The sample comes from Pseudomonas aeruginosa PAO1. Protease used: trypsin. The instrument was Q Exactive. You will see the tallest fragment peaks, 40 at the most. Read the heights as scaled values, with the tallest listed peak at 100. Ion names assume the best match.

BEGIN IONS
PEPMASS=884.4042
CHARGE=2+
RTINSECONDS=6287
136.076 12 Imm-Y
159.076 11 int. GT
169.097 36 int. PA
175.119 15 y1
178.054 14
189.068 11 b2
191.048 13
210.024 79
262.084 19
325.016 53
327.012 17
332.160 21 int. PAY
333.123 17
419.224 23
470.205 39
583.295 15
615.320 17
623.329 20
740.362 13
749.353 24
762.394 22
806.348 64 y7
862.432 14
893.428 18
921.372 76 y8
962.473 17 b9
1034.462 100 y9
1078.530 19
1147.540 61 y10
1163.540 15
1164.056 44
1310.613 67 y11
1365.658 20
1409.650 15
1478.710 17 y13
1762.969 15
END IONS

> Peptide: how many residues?
16 residues long.

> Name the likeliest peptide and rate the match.
1. MGTPAYLIDGAEDMQR - 99%

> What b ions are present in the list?
b2 and b9.